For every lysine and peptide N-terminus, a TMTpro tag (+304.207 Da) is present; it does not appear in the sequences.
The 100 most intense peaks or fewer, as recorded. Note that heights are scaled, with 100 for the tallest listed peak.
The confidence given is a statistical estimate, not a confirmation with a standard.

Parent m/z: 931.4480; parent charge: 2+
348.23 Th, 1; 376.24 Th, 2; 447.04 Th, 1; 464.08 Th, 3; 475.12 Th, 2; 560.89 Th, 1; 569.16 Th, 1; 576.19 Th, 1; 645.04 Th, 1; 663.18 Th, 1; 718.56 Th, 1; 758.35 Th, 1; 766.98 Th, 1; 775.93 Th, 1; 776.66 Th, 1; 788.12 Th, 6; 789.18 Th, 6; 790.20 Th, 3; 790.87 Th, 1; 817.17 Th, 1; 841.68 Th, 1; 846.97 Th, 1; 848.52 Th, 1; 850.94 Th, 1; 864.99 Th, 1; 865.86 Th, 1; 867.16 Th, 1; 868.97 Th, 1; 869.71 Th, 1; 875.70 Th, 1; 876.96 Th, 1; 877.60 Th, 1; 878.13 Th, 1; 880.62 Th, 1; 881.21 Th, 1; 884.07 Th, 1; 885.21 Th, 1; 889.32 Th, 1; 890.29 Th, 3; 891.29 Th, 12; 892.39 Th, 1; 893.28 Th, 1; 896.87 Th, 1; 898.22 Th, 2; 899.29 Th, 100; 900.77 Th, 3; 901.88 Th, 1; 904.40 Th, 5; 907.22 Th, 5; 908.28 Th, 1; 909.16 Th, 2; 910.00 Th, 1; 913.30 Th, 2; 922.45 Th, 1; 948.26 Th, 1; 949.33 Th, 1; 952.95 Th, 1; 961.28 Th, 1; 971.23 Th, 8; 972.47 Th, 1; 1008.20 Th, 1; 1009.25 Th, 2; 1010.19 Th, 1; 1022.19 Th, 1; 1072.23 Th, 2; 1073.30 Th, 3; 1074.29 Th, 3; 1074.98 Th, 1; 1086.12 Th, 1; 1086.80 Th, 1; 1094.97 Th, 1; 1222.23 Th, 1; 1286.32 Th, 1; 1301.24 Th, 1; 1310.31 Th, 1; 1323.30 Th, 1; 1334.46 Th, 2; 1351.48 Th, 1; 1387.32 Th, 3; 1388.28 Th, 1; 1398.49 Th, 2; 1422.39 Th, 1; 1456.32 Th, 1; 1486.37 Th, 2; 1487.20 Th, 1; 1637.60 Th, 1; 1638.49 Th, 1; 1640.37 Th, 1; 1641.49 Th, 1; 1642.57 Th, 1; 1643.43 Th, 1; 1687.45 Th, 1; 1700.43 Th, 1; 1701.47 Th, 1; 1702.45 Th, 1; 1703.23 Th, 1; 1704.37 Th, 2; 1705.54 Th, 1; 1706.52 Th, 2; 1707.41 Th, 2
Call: AVTSIDGM(ox)TSDW(diox)AR - uncertain, 40% or anything else - uncertain, 60%
Peak assignments:
- 464.08: y3+
- 971.23: y8+
- 1387.32: y12+
- 376.24: b1+
- 475.12: b2+
- 891.29: b6+
- 1398.49: b11+
- 892.39: b6+ isotope
- 1388.28: y12+ isotope

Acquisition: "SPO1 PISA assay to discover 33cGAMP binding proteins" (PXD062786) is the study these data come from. The sample under study is from Bacillus phage SPO1. Conditions of this sample: material: phage-infected cell lysate; extract: soluble protein after heat treatment (PISA); multiplexed conditions: buffer control, 3′3′-cGAMP 200 µM, 3′3′-cGG 200 µM; heat gradient 48–58 °C. Digestion protease: trypsin. Tandem mass spectra were obtained on Orbitrap Eclipse by means of CID fragmentation. Low-resolution MS/MS; allow 0.5 m/z on fragment masses.